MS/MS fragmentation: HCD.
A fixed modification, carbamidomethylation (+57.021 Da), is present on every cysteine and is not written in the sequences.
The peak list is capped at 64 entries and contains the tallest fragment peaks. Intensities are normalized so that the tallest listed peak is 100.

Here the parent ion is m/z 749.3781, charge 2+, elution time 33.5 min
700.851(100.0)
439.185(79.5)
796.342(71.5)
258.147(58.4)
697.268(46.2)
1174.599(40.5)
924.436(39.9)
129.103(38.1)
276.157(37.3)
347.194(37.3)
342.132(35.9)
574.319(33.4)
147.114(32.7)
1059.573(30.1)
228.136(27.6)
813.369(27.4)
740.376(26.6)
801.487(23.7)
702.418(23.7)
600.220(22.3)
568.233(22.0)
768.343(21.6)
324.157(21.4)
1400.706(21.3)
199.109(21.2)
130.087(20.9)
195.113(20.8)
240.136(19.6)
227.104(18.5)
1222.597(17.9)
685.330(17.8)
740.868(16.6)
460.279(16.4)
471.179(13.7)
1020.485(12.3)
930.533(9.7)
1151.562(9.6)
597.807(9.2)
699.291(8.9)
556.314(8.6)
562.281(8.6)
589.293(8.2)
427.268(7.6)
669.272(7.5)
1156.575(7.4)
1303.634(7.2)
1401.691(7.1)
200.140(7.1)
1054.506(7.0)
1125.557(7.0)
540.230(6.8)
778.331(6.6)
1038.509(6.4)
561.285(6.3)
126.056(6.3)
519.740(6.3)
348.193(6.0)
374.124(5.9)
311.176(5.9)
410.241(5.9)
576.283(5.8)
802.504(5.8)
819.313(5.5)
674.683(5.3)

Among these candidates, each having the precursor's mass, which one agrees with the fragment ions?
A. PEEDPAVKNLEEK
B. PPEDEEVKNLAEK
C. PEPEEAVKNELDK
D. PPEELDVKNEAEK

Option B: PPEDEEVKNLAEK.

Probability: 99%
Peaks accounted for:
129.103 y1-H2O
130.087 y1-NH3
147.114 y1
195.113 b2
199.109 PE-CO internal
200.140 NL-CO internal
227.104 PE internal
228.136 NL internal
258.147 y2-H2O
276.157 y2
324.157 b3
342.132 PED internal
347.194 y3
374.124 EDE internal
427.268 KNLA internal
439.185 b4
460.279 y4
519.740 b9^2
540.230 a5
556.314 y5-H2O
568.233 b5
574.319 y5
576.283 b10^2
600.220 PEDEE internal
669.272 a6
697.268 b6
699.291 PEDEEV internal
700.851 y12^2
702.418 y6
740.376 parent-H2O^2
740.868 parent-NH3^2
768.343 a7
778.331 b7-H2O
796.342 b7
801.487 y7
924.436 b8
930.533 y8
1059.573 y9
1151.562 b10
1174.599 y10
1222.597 b11
1303.634 y11
1400.706 y12